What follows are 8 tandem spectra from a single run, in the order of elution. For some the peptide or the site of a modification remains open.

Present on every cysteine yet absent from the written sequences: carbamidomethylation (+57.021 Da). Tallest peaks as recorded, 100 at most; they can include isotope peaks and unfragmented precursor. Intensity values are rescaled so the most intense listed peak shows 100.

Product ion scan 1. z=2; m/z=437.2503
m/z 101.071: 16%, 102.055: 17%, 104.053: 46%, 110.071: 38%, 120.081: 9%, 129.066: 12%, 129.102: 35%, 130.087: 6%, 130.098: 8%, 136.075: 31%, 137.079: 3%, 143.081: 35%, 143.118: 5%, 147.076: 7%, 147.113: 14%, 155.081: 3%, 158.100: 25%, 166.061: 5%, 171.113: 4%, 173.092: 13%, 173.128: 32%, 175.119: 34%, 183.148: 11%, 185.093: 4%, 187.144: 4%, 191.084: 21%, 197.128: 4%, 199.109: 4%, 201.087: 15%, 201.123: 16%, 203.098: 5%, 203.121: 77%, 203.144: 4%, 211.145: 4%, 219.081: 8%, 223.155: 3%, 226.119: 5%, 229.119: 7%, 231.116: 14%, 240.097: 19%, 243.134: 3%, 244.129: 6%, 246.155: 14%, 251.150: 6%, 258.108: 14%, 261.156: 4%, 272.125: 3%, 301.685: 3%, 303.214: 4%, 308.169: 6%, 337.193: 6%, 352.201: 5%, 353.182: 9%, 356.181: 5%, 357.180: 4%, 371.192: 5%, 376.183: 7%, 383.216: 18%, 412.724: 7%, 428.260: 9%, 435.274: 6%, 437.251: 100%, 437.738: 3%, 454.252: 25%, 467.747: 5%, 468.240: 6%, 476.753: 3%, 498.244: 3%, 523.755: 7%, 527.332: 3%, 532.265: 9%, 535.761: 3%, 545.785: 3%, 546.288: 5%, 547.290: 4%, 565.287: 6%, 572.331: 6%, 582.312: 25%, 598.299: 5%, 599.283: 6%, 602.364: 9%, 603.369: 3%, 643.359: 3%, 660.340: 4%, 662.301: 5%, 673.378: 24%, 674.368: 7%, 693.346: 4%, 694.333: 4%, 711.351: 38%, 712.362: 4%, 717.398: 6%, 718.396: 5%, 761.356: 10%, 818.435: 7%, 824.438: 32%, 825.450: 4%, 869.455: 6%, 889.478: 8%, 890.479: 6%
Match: TVTHIFR, probability 0.98
Fragment matches:
* 110.07 = imm(H)
* 120.08 = imm(F)
* 173.13 = a2
* 175.12 = y1
* 201.12 = b2
* 337.19 = y5²⁺
* 435.27 = y3
* 437.25 = prec²⁺
* 572.33 = y4
* 673.38 = y5

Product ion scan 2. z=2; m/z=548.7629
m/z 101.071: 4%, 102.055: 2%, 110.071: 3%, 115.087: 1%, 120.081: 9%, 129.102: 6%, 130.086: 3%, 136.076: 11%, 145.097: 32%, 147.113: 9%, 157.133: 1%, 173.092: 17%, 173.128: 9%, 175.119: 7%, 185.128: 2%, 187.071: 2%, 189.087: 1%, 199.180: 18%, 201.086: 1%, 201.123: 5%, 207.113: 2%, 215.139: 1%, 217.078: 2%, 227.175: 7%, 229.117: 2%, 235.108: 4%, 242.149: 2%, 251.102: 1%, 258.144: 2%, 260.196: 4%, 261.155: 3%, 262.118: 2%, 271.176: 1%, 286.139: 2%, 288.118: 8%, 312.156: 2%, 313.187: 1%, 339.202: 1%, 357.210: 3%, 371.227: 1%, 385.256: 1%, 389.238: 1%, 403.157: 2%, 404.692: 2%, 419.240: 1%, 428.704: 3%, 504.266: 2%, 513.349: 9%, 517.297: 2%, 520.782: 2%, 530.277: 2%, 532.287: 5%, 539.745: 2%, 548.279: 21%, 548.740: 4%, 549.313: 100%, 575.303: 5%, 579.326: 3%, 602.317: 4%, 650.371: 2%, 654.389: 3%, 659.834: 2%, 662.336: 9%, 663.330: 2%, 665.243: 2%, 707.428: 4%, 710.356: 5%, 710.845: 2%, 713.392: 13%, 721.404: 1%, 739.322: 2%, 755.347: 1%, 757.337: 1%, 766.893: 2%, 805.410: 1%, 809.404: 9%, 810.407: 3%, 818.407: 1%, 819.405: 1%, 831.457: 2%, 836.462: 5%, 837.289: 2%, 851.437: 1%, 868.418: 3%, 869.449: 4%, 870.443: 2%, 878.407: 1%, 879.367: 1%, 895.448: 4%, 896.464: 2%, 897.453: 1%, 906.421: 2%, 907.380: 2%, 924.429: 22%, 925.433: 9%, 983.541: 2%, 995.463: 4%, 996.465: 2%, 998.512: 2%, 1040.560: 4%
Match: TADFSADELK, probability 0.99
Fragment matches:
* 102.06 = imm(E)
* 120.08 = imm(F)
* 129.10 = y1-H2O
* 130.09 = y1-NH3
* 145.10 = a2
* 147.11 = y1
* 173.09 = b2
* 260.20 = y2
* 288.12 = b3
* 371.23 = y3-H2O
* 389.24 = y3
* 504.27 = y4
* 575.30 = y5
* 662.34 = y6
* 809.40 = y7
* 906.42 = y8-H2O
* 924.43 = y8
* 925.43 = y8 iso1
* 995.46 = y9
Another precursor seems to contribute: ILTDYGFEGHPLRK/3 at m/z 549.30, with b2 227.18, y4 513.35, b6 663.33, y6 707.43, b7 810.41, y8 983.54, b9 996.47, y9 1040.56

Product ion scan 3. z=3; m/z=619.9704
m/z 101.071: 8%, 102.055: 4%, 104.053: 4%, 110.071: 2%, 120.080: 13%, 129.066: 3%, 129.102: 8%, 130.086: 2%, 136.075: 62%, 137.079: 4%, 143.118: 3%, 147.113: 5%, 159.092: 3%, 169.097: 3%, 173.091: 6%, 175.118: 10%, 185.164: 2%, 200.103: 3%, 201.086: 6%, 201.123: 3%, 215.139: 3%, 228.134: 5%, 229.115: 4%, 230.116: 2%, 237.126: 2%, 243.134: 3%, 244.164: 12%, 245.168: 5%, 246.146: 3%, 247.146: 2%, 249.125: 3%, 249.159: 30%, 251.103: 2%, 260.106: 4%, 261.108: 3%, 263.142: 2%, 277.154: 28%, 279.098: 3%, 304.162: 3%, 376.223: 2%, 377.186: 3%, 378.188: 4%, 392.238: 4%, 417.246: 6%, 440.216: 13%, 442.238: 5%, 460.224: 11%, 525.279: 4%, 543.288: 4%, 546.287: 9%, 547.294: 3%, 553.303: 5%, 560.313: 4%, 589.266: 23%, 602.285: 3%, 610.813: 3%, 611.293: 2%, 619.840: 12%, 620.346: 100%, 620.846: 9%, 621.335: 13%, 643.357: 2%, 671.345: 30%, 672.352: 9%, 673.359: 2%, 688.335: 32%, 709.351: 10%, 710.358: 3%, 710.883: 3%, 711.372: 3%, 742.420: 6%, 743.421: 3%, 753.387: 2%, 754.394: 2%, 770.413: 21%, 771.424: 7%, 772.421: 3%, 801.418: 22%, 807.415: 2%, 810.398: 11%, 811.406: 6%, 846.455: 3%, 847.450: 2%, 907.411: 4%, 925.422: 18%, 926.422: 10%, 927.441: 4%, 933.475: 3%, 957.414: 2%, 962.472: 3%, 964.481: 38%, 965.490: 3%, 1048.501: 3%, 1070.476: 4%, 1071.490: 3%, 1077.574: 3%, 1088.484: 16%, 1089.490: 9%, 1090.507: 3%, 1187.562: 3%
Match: RGIDTQVYDTYEIER, probability 0.99
Fragment matches:
* 101.07 = imm(Q)
* 102.06 = imm(E)
* 136.08 = imm(Y)
* 137.08 = imm(Y) iso1
* 175.12 = y1
* 263.14 = b5-H2O²⁺
* 304.16 = y2
* 417.25 = y3
* 442.24 = b4
* 525.28 = b5-H2O
* 543.29 = b5
* 546.29 = y4
* 547.29 = y4 iso1
* 671.35 = b6
* 672.35 = b6 iso1
* 673.36 = b6 iso2
* 709.35 = y5
* 710.36 = y5 iso1
* 742.42 = a7
* 743.42 = a7 iso1
* 753.39 = b7-NH3
* 754.39 = b7-NH3 iso1
* 770.41 = b7
* 810.40 = y6
* 811.41 = y6 iso1
* 907.41 = y7-H2O
* 925.42 = y7
* 926.42 = y7 iso1
* 933.48 = b8
* 1048.50 = b9
* 1070.48 = y8-H2O
* 1088.48 = y8
* 1089.49 = y8 iso1
* 1187.56 = y9
Another precursor seems to contribute: YLYLVEGNNR/2 at m/z 620.82, with b2 277.15, b3 440.22, y4 460.22, b4 553.30, y5 589.27, y6 688.34, y7 801.42, y8 964.48

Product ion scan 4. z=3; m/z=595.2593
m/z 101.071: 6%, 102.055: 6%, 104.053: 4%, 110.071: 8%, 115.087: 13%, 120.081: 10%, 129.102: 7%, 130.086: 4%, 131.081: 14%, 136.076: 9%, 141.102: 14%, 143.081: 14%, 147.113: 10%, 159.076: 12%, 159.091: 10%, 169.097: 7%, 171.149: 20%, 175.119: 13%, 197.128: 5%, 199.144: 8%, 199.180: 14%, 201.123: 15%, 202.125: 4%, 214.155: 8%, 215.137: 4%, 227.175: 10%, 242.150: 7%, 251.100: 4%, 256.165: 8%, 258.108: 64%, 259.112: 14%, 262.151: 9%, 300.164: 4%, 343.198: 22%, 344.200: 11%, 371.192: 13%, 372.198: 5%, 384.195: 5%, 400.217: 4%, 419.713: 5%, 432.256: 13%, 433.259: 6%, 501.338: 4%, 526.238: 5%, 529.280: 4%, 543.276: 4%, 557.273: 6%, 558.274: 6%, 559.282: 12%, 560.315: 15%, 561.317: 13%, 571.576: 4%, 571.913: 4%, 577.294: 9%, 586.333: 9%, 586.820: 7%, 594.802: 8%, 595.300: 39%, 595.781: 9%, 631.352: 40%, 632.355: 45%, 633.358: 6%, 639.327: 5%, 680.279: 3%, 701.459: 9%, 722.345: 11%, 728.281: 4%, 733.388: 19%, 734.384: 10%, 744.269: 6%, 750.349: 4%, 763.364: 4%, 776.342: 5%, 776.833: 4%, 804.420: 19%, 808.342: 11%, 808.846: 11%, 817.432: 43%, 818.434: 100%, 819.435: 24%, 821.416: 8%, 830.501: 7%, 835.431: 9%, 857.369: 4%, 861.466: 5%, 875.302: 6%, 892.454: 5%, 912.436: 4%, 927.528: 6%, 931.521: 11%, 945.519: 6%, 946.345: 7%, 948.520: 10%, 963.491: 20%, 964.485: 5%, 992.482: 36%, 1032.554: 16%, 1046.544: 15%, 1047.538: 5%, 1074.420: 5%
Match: APGYAHLQAM(+15.99)DFMCR, probability 0.55; or APGYAHLQAMDFM(+15.99)CR, probability 0.35
Localization is not certain.
Fragment matches for the first candidate:
* 101.07 = imm(Q)
* 104.05 = imm(M)
* 110.07 = imm(H)
* 120.08 = imm(F)
* 136.08 = imm(Y)
* 141.10 = a2
* 169.10 = b2
* 175.12 = y1
* 419.71 = b8²⁺
* 728.28 = y5
* 776.34 = y13-CH4SO²⁺
* 808.34 = y13²⁺
* 808.85 = y13²⁺ iso1
* 875.30 = y6
* 946.35 = y7
* 1074.42 = y8
Another precursor seems to contribute: AADIWAQGISR/2 at m/z 594.31, with b2 143.08, b3 258.11, y2 262.15, b4 371.19, y4 432.26, b5 557.27, y5 560.32, y6 631.35, y7 817.43

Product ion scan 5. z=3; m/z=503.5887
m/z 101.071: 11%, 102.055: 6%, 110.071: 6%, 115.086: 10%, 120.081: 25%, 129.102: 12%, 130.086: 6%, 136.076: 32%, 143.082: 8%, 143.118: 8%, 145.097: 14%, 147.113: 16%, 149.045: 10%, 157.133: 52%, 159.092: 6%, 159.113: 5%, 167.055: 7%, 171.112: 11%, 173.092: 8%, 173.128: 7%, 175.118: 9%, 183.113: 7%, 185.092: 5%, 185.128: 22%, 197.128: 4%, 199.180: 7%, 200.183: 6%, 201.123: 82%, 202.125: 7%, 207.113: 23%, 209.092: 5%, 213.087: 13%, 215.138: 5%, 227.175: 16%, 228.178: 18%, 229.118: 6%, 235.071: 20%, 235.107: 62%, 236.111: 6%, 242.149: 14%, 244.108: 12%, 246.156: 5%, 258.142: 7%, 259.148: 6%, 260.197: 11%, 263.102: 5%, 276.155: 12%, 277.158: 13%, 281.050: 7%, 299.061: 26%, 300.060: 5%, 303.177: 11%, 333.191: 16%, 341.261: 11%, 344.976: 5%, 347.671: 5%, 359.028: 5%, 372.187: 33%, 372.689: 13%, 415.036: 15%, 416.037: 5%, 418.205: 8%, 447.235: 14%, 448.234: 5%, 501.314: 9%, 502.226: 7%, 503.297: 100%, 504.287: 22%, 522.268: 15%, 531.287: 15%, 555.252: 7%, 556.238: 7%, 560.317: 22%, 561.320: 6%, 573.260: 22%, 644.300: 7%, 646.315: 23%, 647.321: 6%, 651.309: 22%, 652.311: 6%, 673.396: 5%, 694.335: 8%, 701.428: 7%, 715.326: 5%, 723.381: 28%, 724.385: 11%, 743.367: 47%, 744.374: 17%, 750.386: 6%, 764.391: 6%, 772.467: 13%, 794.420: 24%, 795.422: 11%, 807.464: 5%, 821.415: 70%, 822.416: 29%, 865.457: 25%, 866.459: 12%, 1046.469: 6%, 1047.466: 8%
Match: TAQSNAAAAYLNWK, probability 0.50; or TAQSNAAAAYINWK, probability 0.50
These differ only by I and L, which have the same mass.
Fragment matches for the first candidate:
* 101.07 = imm(Q)
* 129.10 = y1-H2O
* 130.09 = y1-NH3
* 136.08 = imm(Y)
* 145.10 = a2
* 147.11 = y1
* 159.09 = imm(W)
* 173.09 = b2
* 333.19 = y2
* 447.24 = y3
* 555.25 = b6-H2O
* 556.24 = b6-NH3
* 560.32 = y4
* 561.32 = y4 iso1
* 573.26 = b6
* 644.30 = b7
* 723.38 = y5
* 724.39 = y5 iso1
* 794.42 = y6
* 795.42 = y6 iso1
* 865.46 = y7
* 866.46 = y7 iso1
Another precursor seems to contribute: ALGLEFEAR/2 at m/z 503.27, with y1 175.12, b2 185.13, b3 242.15, y2 246.16, y4 522.27, y5 651.31, y6 764.39, y7 821.42

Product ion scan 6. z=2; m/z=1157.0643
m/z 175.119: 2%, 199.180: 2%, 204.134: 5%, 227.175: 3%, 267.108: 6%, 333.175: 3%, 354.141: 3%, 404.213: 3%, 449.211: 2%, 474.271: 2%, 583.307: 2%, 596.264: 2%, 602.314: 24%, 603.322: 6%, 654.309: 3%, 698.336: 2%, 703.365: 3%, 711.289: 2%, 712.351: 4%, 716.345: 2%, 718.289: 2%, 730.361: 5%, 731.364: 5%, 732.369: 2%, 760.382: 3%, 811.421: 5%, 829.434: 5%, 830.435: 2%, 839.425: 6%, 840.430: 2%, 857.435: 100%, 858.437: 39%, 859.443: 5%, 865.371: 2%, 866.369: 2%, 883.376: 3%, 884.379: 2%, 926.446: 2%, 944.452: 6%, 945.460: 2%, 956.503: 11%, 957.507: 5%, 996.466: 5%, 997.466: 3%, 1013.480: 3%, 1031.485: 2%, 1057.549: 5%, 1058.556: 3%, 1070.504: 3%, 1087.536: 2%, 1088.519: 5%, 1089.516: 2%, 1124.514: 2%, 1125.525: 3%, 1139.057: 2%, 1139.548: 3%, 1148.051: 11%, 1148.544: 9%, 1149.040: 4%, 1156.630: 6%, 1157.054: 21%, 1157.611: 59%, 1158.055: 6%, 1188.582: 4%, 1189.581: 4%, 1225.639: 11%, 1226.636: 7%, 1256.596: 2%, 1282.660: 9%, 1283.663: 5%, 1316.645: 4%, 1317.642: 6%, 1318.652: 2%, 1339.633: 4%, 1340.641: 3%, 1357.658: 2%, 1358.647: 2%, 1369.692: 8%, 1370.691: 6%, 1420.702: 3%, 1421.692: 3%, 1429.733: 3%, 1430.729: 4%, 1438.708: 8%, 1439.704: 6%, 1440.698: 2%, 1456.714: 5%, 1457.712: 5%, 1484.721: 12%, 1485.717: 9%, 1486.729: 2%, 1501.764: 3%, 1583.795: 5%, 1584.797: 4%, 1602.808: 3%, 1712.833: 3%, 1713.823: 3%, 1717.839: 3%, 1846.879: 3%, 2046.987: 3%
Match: LLTDGTEVDSGPATVPGTPTAEGK, probability 0.90
Fragment matches:
* 199.18 = a2
* 204.13 = y2
* 227.18 = b2
* 333.18 = y3
* 404.21 = y4
* 583.31 = b6-H2O
* 602.31 = y6
* 603.32 = y6 iso1
* 703.37 = y7
* 712.35 = b7-H2O
* 730.36 = b7
* 731.36 = b7 iso1
* 732.37 = b7 iso2
* 760.38 = y8
* 811.42 = b8-H2O
* 829.43 = b8
* 830.44 = b8 iso1
* 839.43 = y9-H2O
* 840.43 = y9-H2O iso1
* 857.44 = y9
* 858.44 = y9 iso1
* 859.44 = y9 iso2
* 926.45 = b9-H2O
* 944.45 = b9
* 945.46 = b9 iso1
* 956.50 = y10
* 957.51 = y10 iso1
* 1013.48 = b10-H2O
* 1031.49 = b10
* 1057.55 = y11
* 1058.56 = y11 iso1
* 1070.50 = b11-H2O
* 1225.64 = y13
* 1226.64 = y13 iso1
* 1256.60 = b13
* 1282.66 = y14
* 1283.66 = y14 iso1
* 1339.63 = b14-H2O
* 1340.64 = b14-H2O iso1
* 1357.66 = b14
* 1369.69 = y15
* 1370.69 = y15 iso1
* 1438.71 = b15-H2O
* 1439.70 = b15-H2O iso1
* 1440.70 = b15-H2O iso2
* 1456.71 = b15
* 1457.71 = b15 iso1
* 1484.72 = y16
* 1485.72 = y16 iso1
* 1486.73 = y16 iso2
* 1583.80 = y17
* 1584.80 = y17 iso1
* 1712.83 = y18
* 1713.82 = y18 iso1

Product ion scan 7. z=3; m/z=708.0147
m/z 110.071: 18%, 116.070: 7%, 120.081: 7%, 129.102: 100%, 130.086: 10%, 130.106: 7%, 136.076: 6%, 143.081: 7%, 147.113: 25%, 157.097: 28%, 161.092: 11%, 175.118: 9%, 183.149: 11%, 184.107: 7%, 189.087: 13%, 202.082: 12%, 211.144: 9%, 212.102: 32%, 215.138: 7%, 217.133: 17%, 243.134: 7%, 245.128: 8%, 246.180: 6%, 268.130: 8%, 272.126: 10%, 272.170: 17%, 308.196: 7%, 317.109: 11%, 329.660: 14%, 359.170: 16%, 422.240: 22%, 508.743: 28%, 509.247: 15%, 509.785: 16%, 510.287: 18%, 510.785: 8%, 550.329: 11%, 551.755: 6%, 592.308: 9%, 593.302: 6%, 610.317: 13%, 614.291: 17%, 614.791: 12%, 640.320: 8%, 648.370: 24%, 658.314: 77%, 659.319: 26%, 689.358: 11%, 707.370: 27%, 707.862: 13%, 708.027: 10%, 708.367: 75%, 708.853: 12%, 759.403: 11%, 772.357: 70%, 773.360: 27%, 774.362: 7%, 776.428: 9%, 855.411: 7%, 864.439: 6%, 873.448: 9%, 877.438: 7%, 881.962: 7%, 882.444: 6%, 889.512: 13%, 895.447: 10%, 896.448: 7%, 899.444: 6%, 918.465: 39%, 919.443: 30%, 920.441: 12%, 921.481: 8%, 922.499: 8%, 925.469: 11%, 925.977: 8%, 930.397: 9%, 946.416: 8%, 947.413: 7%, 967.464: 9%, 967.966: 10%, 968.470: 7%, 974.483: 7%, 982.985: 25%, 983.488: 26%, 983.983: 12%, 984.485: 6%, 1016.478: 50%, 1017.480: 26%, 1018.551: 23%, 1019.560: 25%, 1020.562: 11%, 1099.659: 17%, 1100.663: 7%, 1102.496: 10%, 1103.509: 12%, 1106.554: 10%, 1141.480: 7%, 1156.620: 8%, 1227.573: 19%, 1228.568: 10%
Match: STPPINPSTPNPFNPEQER, probability 0.99
Fragment matches:
* 120.08 = imm(F)
* 161.09 = a2
* 175.12 = y1
* 189.09 = b2
* 268.13 = b3-H2O
* 272.13 = y4-H2O²⁺
* 308.20 = int(PPI)
* 329.66 = y5²⁺
* 359.17 = int(NPF)
* 422.24 = int(PPIN)
* 508.74 = y8²⁺
* 509.25 = y8²⁺ iso1
* 592.31 = b6-H2O
* 593.30 = b6-NH3
* 610.32 = b6
* 614.29 = y10²⁺
* 614.79 = y10²⁺ iso1
* 658.31 = y5
* 659.32 = y5 iso1
* 689.36 = b7-H2O
* 772.36 = y6
* 773.36 = y6 iso1
* 774.36 = y6 iso2
* 877.44 = b9-H2O
* 895.45 = b9
* 896.45 = b9 iso1
* 967.46 = y17²⁺
* 967.97 = y17²⁺ iso1
* 968.47 = y17²⁺ iso2
* 974.48 = b10-H2O
* 1016.48 = y8
* 1017.48 = y8 iso1
* 1106.55 = b11
* 1227.57 = y10
* 1228.57 = y10 iso1

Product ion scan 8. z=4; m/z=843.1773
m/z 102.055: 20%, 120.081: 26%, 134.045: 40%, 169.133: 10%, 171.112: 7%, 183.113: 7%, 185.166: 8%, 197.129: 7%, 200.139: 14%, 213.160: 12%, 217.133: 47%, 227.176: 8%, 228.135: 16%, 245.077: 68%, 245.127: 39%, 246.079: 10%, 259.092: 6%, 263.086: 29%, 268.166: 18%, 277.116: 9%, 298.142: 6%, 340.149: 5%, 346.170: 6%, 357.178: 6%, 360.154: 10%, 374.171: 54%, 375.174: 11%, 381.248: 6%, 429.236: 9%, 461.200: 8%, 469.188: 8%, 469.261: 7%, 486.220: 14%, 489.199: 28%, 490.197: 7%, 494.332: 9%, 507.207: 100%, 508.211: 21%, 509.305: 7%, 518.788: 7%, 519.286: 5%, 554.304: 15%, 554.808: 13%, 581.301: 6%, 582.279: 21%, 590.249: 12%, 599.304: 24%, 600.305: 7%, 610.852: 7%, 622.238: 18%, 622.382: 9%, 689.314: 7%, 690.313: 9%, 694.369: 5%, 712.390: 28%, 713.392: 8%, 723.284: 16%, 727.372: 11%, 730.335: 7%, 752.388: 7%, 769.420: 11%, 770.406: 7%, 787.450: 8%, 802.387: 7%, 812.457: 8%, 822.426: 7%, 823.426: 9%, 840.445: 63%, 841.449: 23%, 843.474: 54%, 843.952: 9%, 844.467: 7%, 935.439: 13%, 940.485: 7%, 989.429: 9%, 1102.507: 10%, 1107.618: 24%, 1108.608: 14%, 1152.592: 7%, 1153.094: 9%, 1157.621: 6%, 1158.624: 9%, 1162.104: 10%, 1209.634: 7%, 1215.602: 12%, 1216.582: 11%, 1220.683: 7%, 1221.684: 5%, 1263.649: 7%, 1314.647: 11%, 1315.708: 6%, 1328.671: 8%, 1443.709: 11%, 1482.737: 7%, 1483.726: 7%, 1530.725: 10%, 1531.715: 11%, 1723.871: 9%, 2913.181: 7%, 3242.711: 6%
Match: QVEELIGAPVALLSTSPERDDTILVTDPFED, probability 0.99
Fragment matches:
* 102.06 = imm(E)
* 120.08 = imm(F)
* 134.05 = y1
* 169.13 = int(PV-CO)
* 171.11 = int(IG)
* 185.17 = int(LV-CO)
* 197.13 = int(PV)
* 200.14 = a2
* 213.16 = int(LV)
* 217.13 = int(PF-CO)
* 227.18 = int(LI)
* 228.14 = b2
* 245.08 = y2-H2O
* 245.13 = int(PF)
* 246.08 = y2-H2O iso1
* 259.09 = int(EE)
* 263.09 = y2
* 268.17 = int(APV)
* 277.12 = int(FE)
* 340.15 = b3-NH3
* 357.18 = b3
* 360.15 = int(DPF)
* 374.17 = int(PFE)
* 375.17 = int(PFE) iso1
* 381.25 = int(PVAL)
* 429.24 = int(LVTD)
* 461.20 = int(TDPF)
* 469.19 = b4-NH3
* 486.22 = b4
* 489.20 = y4-H2O
* 494.33 = int(PVALL)
* 507.21 = y4
* 508.21 = y4 iso1
* 581.30 = b5-H2O
* 582.28 = b5-NH3
* 599.30 = b5
* 600.31 = b5 iso1
* 622.24 = y5
* 694.37 = b6-H2O
* 712.39 = b6
* 713.39 = b6 iso1
* 723.28 = y6
* 752.39 = b7-NH3
* 769.42 = b7
* 812.46 = a8
* 822.43 = b8-H2O
* 823.43 = b8-NH3
* 840.45 = b8
* 841.45 = b8 iso1
* 935.44 = y8
* 1107.62 = b11
* 1152.59 = b22-H2O²⁺
* 1153.09 = b22-H2O²⁺ iso1
* 1209.63 = b23-NH3²⁺
* 1220.68 = b12
* 1221.68 = b12 iso1
* 1315.71 = b25-NH3²⁺

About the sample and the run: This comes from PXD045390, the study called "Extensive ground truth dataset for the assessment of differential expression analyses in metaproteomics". Proteolysis was carried out with trypsin. Recorded with HCD fragmentation (instrument: Orbitrap Exploris 480).